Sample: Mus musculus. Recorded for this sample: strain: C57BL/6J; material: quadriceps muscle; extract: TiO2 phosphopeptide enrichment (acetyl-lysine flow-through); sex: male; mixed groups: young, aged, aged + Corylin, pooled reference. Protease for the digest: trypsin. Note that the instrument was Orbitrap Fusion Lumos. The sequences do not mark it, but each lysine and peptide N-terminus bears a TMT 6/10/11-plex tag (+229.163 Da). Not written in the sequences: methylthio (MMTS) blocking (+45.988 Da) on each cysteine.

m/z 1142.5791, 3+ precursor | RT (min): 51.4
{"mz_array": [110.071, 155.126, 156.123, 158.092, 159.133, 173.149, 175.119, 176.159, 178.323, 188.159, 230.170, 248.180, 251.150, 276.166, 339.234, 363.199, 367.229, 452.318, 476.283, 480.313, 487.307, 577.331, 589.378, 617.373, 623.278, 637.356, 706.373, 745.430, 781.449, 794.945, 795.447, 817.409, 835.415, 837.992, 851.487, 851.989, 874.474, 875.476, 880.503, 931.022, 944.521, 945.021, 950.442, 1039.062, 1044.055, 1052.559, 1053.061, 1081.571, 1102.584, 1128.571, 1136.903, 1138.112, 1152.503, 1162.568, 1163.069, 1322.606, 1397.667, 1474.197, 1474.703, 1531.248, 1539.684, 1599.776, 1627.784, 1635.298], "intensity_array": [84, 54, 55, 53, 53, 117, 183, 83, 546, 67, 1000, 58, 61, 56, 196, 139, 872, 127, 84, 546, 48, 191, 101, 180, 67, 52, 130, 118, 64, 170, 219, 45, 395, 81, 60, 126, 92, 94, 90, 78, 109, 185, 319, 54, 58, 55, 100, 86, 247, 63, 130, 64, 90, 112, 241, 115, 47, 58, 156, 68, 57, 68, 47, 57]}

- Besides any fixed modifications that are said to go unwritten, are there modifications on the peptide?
  No reportable modification.

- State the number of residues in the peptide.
  Length: 26 residues.

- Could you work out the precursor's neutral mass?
  3424.715 Da; that is (m/z − 1.00728) times 3.

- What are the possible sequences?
  HIHQELDKELGESEGLSDDEETISTR [almost certain, 99%]

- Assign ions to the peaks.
  immonium H (110.071), y1-NH3 (158.092), y1 (175.119), intact tag (230.170), IH internal (251.150), y2 (276.166), a1 (339.234), y3 (363.199), b1 (367.229), a2 (452.318), y4 (476.283), b2 (480.313), KE internal (487.307), y5 (577.331), a3 (589.378), b3 (617.373), y6 (706.373), b4 (745.430), b9++ (794.945), b9++ 13C (795.447), y7-H2O (817.409), y7 (835.415), b10++ (851.487), b5 (874.474), b5 13C (875.476), b12++ (944.521), b12++ 13C (945.021), y8 (950.442), b14++ (1052.559), b14++ 13C (1053.061), b7 (1102.584), parent-NH3+++ (1136.903), y10 (1152.503), y19++ (1162.568), y19++ 13C (1163.069), y12 (1322.606)

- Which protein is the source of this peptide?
  Isoform Mu7 of Ankyrin-1 (Ank1, Q02357-7), residues 39 to 64.

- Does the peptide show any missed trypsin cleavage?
  Missed after K8; count 1.